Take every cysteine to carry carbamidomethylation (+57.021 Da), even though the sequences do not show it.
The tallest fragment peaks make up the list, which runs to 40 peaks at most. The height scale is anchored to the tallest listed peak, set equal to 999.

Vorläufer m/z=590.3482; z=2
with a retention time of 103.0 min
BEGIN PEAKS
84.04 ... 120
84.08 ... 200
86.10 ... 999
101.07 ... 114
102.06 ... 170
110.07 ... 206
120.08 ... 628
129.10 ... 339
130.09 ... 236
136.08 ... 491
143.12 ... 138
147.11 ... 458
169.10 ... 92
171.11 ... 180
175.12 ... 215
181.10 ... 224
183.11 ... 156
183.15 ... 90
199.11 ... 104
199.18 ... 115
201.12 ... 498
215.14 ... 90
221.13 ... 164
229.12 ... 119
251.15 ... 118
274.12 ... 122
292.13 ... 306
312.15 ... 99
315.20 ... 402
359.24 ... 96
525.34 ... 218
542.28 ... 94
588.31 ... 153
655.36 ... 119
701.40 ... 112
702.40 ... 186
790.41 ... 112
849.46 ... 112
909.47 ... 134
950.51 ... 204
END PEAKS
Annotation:
ion	m/z
y1	147.11
y3	315.20
y5	525.34
b2	292.13
b4	542.28
b5	655.36
y1-H2O	129.10
y1-NH3	130.09
y2-NH3	201.12
b2-H2O	274.12
int PA	169.10
int IH	251.15
immonium Q-NH3	84.04
immonium K-NH3	84.08
immonium L/I	86.10
immonium Q	101.07
immonium H	110.07
immonium Y	136.08
Assignment: YQIHLPLPAK
ID confidence: 99%
Other contenders: none found
PTMs: none; Calculated mass: 1178.6812 Da; Matched intensity: 59%; Protein's organism: Caenorhabditis elegans; Measured neutral mass: 1178.682 Da

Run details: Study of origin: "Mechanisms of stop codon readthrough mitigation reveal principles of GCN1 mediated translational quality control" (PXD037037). Species listed for the study: Caenorhabditis elegans and Homo sapiens. Peptides were produced with trypsin as the protease. Recorded with HCD fragmentation (instrument: Q Exactive HF).